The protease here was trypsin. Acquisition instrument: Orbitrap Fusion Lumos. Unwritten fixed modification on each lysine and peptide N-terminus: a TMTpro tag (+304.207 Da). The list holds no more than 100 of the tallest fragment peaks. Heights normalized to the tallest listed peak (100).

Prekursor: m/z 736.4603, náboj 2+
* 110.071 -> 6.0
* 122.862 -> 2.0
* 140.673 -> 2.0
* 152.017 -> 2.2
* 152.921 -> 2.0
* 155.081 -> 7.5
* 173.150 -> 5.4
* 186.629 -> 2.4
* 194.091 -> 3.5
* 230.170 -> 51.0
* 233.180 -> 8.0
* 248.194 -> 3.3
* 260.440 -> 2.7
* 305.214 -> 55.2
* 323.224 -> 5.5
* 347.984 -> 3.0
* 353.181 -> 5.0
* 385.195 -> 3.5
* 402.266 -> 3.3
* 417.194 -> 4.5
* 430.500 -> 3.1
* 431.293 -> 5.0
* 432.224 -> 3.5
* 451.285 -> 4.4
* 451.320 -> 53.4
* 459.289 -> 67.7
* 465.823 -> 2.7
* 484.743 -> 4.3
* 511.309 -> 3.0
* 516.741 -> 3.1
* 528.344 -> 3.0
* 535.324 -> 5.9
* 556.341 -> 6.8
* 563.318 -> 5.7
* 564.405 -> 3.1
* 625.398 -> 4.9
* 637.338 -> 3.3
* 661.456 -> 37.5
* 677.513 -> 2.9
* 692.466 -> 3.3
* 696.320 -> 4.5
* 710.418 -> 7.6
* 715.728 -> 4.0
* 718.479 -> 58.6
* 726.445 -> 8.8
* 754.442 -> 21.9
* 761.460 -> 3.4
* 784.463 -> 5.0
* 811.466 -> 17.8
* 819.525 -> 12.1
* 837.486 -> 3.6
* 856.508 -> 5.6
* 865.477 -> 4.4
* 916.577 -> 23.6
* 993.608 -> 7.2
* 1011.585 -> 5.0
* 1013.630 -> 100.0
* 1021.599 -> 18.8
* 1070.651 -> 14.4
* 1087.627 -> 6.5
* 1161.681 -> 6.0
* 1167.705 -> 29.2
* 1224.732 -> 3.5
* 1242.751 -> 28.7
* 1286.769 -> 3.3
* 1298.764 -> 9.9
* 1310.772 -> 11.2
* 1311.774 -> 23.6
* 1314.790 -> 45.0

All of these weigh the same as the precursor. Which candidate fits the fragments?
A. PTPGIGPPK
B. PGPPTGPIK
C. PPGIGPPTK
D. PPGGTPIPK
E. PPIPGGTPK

(B)

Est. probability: 99%
Fragment ions: 1013.630 y(7)+, 459.289 b(2)+, 718.479 y(4)+, 305.214 cleaved tag, 451.320 y(1)+, 661.456 y(3)+, 916.577 y(6)+, 754.442 b(5)+, 1021.599 b(8)+, 811.466 b(6)+, 1070.651 y(8)+, 819.525 y(5)+, 726.445 a(5)+, 155.081 int(GP), 993.608 a(8)+, 556.341 b(3)+, 563.318 int(PPTGPI), 431.293 a(2)+, 353.181 int(GPPT), 402.266 b(1)+, 564.405 y(2)+, 528.344 a(3)+